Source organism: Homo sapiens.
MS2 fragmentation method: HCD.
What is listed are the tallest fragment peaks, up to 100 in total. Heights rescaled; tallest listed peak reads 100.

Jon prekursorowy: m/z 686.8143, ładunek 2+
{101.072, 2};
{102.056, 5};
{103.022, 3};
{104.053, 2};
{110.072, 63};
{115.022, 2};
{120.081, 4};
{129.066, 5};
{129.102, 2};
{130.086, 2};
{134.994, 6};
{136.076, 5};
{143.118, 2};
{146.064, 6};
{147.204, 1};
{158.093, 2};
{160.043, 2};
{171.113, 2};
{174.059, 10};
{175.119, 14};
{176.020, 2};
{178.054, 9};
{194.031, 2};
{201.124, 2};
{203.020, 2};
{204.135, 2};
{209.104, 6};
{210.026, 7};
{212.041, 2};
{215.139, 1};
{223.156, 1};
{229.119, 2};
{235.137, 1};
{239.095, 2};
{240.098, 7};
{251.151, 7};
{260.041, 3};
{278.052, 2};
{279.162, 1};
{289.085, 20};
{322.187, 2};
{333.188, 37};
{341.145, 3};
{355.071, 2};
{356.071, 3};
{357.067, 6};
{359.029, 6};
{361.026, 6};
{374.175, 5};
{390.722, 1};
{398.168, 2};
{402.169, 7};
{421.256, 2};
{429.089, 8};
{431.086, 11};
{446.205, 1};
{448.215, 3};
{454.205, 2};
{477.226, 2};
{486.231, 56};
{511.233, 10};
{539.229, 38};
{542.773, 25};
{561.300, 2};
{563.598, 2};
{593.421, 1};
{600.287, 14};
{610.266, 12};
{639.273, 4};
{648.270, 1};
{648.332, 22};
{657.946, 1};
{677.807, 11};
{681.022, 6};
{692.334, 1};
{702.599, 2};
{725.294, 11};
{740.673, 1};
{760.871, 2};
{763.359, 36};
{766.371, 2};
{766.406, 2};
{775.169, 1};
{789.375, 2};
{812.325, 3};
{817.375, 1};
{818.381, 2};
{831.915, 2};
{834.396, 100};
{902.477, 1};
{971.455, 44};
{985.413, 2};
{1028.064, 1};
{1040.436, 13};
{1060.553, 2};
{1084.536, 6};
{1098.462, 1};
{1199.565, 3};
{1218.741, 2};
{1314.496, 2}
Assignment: [Acetyl]-MDLHADSLDGTR (confidence 0.99)
Modifications: acetylation on the N-terminus | Theoretical neutral mass: 1371.6089 Da | Precursor mass error: +3.8 ppm | Share of listed intensity explained: 77% | Species: Homo sapiens | Measured neutral mass: 1371.614 Da | Order not shown by the fragments: G10-T11
Fragment assignments: 104.053 imm(M), 110.072 imm(H), 146.064 a1+, 158.093 y1-NH3+, 174.059 b1+, 175.119 y1+, 201.124 int(SL), 209.104 int(HA), 223.156 int(LH-CO), 229.119 int(DL), 251.151 int(LH), 289.085 b2+, 322.187 int(LHA), 333.188 y3+, 374.175 a3+, 402.169 b3+, 448.215 y4+, 454.205 b8-H2O++, 477.226 y9-H2O++, 486.231 y9++, 511.233 a4+, 539.229 b4+, 542.773 y10++, 561.300 y5+, 600.287 y11++, 610.266 b5+, 648.332 y6+, 677.807 precursor-H2O++, 725.294 b6+, 763.359 y7+, 812.325 b7+, 817.375 y8-NH3+, 834.396 y8+, 971.455 y9+, 1040.436 b9+, 1084.536 y10+, 1199.565 y11+